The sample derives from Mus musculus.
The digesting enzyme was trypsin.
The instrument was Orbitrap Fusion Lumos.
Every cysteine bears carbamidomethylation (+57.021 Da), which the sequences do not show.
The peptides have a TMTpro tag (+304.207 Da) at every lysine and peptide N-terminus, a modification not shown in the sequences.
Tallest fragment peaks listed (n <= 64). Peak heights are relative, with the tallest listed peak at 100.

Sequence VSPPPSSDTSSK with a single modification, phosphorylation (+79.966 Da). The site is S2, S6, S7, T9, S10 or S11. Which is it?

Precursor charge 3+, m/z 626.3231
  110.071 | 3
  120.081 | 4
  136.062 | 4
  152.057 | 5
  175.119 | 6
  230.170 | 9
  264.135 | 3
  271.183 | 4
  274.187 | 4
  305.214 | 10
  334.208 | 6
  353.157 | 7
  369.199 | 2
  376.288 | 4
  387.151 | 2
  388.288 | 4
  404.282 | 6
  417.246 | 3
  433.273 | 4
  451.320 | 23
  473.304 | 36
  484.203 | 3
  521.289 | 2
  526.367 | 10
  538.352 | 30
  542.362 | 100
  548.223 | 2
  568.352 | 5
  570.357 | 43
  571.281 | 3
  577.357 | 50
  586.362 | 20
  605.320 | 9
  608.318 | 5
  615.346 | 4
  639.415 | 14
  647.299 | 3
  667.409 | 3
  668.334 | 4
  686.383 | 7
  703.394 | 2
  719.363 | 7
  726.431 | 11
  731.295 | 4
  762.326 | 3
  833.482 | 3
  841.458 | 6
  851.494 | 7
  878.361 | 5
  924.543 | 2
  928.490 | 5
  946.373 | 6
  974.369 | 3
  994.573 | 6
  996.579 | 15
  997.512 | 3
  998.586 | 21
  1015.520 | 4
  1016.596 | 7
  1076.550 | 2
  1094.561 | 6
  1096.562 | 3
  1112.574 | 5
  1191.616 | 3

The site turns out to be S2: VS[Phospho]PPPSSDTSSK. Ion evidence (y9 2+ at 605.320, y7 at 1015.520 and y8 at 1112.574) fits S2, not S6. Ion evidence (y9 2+ at 605.320, y6 at 928.490 and y8 at 1112.574) fits S2, not S7. Looking at y9 2+ at 605.320, y4 at 726.431 and y5 at 841.458, the match is with S2, not with T9.

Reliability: 99%
Identified fragments:
ion	m/z
y1	451.320
y2	538.352
y4	726.431
y5	841.458
y6	928.490
y7	1015.520
y8	1112.574
y9 2+	605.320
b1	404.282
b2	571.281
b3	668.334
y7-H2O	997.512
y8-H2O	1094.561
y9-H2O	1191.616
b2-H3PO4	473.304
b3-H3PO4	570.357
b4-H3PO4	667.409
b6-H3PO4	851.494
a1	376.288
internal PSSD	387.151
internal PPSSD	484.203
whole tag	305.214